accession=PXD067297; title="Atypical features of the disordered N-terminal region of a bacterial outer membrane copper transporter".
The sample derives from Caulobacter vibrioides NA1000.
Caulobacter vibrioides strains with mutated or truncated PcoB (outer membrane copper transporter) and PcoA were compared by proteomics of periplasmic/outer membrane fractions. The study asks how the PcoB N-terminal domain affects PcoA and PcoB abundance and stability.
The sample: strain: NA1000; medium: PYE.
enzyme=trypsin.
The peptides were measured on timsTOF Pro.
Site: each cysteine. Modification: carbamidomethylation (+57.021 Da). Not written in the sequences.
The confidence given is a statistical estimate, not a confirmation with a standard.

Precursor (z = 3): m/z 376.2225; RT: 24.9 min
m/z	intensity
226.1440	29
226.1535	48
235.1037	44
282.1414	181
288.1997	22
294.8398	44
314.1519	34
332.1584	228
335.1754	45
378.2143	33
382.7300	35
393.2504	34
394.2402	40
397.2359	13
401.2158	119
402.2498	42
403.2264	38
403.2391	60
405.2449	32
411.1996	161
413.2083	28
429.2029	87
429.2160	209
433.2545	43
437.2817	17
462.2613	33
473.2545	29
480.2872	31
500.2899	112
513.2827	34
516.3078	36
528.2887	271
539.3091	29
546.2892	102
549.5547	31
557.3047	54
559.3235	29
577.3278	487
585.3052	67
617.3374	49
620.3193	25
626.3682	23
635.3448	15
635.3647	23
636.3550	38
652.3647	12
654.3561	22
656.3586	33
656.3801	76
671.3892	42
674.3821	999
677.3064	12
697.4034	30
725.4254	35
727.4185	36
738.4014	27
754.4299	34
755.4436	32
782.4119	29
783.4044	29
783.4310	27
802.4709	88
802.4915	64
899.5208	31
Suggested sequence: VGAPKPPSFVK - 99%
Modified residues: none | Precursor error: -7.9 ppm | Share of listed intensity explained: 46% | Cleavages seen: 6 of 10 | From protein: M16 family peptidase (CCNA_02661, A0A0H3CB39) | Protein's organism: Caulobacter vibrioides | Precursor neutral mass: 1125.646 Da
Fragment matches: 282.1414 int PPS, 314.1519 int PSF-H2O, 332.1584 int PSF, 393.2504 y3, 480.2872 y4, 559.3235 y5-H2O, 577.3278 y5, 654.3561 int PKPPSF, 656.3801 y6-H2O, 674.3821 y6, 802.4915 y7, 899.5208 y8